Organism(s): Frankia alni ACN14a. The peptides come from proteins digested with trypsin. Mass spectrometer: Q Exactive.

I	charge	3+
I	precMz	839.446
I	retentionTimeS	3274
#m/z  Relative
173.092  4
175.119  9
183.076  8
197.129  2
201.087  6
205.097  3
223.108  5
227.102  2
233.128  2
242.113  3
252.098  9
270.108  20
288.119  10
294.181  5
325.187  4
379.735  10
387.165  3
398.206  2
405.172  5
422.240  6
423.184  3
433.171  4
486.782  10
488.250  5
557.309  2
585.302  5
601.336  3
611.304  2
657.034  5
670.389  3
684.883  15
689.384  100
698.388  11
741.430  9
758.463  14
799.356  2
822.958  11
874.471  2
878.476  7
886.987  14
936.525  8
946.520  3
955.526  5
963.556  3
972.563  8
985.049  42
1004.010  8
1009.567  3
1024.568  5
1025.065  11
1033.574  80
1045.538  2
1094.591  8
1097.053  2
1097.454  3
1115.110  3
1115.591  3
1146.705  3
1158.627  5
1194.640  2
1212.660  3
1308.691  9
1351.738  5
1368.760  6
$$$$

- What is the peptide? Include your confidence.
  {"EASYPPVQYIPIADVDQSVLRR": "almost certain, 99%"}

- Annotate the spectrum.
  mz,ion
1033.574,y_18^2+
985.049,y_17^2+
270.108,b_3-H2O
684.883,y_12^2+
758.463,y_6
886.987,y_15^2+
698.388,int. PPVQYI
1025.065,y_18-NH3^2+
822.958,y_14^2+
288.119,b_3
486.782,y_8^2+
379.735,y_6^2+
741.430,y_13^2+
175.119,y_1
936.525,y_16^2+
972.563,y_8
183.076,b_2-H2O
878.476,y_15-NH3^2+
1368.760,y_12
201.087,b_2
422.240,int. PPVQ
1024.568,y_18-H2O^2+
1158.627,y_10
585.302,int. PPVQY
1351.738,y_12-NH3
294.181,int. PPV
955.526,y_8-NH3
488.250,int. PVQY
173.092,a_2
433.171,b_4-H2O
325.187,int. PVQ
601.336,int. PVQYI
1115.110,y_19^2+
197.129,int. PV
611.304,int. PIADVD

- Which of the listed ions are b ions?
  b2 and b3.

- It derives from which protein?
  DUF427 domain-containing protein (FRAAL0533, Q0RT93), residues 21 to 42.